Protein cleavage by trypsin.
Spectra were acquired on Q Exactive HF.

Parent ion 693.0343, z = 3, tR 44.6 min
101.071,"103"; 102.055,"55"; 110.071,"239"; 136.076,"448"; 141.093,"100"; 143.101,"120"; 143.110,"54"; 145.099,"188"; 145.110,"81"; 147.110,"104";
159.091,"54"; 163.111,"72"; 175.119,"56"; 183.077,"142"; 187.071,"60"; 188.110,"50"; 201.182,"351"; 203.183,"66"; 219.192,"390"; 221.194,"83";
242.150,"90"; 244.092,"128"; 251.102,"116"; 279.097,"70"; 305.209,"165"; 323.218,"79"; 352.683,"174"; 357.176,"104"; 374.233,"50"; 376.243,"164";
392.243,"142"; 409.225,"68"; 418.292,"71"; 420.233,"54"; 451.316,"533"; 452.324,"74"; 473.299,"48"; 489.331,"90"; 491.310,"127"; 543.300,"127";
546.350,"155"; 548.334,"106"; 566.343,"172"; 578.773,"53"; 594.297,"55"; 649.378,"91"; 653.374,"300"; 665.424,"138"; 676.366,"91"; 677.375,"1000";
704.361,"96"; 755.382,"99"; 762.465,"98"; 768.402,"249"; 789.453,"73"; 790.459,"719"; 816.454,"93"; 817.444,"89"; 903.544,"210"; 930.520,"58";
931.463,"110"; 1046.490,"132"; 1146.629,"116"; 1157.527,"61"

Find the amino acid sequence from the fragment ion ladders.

At charge 3+, a precursor m/z of 693.0343 gives a neutral mass of 2076.081 Da.

From a start of water plus a proton (19.018), the y ions read from the C-terminal end:
y1 451.316: +432.298 = K(+304.21)
y2 566.343: +115.027 = D
y3 653.374: +87.031 = S
y4 768.402: +115.028 = D
y5 931.463: +163.061 = Y
y6 1046.490: +115.027 = D
Interval from the last y ion to the full peptide (MH+): 1030.60 = residues left unassigned

b series, read from the N-terminus, beginning at a proton (1.007):
b1 392.243: +391.236 = S with the terminal +304.21
b2 491.310: +99.067 = V
b3 548.334: +57.024 = G
b4 677.375: +129.041 = E
b5 790.459: +113.084 = L/I
b6 903.544: +113.085 = L/I
b8 1146.629: +243.085 = possibly D + Q, or E + N, or G + W (order not shown)

The complement of y 1046.490 lies 128.06 from b 903.544: Q

The match is the peptide [iTRAQ8plex]-SVGEIIQDYDSDK[iTRAQ8plex]. Its calculated mass is 2076.084 Da. Caveat: nothing in these steps tells L from I.

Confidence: confident, 99%
Assignments: {"101.071": "imm(Q)", "102.055": "imm(E)", "136.076": "imm(Y)", "187.071": "internal GE", "242.150": "internal IQ", "244.092": "internal QD", "251.102": "internal DY-CO", "279.097": "internal DY", "305.209": "tag ion", "357.176": "internal IQD", "392.243": "b1", "451.316": "y1", "473.299": "b2-H2O", "491.310": "b2", "548.334": "b3", "566.343": "y2", "578.773": "y7-H2O²⁺", "649.378": "a4", "653.374": "y3", "677.375": "b4", "762.465": "a5", "768.402": "y4", "790.459": "b5", "903.544": "b6", "931.463": "y5", "1046.490": "y6", "1146.629": "b8", "1157.527": "y7-NH3"}